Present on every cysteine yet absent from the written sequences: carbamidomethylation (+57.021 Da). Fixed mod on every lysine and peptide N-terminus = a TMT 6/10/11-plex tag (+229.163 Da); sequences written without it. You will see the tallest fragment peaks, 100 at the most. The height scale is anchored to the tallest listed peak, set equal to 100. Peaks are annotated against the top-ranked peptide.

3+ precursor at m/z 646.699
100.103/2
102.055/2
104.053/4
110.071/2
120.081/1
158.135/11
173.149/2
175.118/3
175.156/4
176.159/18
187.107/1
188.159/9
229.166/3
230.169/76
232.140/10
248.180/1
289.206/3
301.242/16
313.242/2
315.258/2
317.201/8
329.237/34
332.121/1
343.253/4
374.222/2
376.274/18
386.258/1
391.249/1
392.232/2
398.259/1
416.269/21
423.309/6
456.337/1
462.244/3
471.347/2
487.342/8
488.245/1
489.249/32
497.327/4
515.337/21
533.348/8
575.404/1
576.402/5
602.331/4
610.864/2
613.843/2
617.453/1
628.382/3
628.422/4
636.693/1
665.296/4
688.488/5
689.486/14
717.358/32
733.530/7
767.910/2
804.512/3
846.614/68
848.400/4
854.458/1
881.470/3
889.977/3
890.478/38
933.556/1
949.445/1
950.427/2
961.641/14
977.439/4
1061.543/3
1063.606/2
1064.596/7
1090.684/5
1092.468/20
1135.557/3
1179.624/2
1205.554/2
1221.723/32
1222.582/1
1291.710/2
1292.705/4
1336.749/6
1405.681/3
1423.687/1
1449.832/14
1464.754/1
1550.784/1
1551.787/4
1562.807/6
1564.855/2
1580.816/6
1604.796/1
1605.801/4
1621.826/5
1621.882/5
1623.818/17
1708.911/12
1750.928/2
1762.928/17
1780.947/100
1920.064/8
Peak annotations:
376.274 → y1 +K
733.530 → y2 +K
846.614 → y3 +L
961.641 → y4 +D
1090.684 → y5 +E
1221.723 → y6 +M
1336.749 → y7 +D
1449.832 → y8 +I
1564.855 → y9 +D
1621.882 → y10 +G
317.201 → b1 +S
374.222 → b2 +G
489.249 → b3 +D
602.331 → b4 +I
717.358 → b5 +D
848.400 → b6 +M
977.439 → b7 +E
1092.468 → b8 +D
1205.554 → b9 +L
1562.807 → b10 +K
289.206 → a1
949.445 → a7
102.055 → imm. E
104.053 → imm. M
230.169 → tag ion
Interpretation: SGDIDMEDLKK
Match probability: 99%
Mods: only the fixed ones
Molecular formula: C75[13C]12H147N16[15N]3O27S
Matched intensity: 42%
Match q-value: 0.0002
Measured neutral mass: 1937.075 Da

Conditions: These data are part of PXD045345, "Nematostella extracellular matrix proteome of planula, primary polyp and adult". The sample material stems from Nematostella vectensis. Sample conditions: material: decellularized mesoglea (extracellular matrix). The digesting enzyme was trypsin. The instrument used was Q Exactive.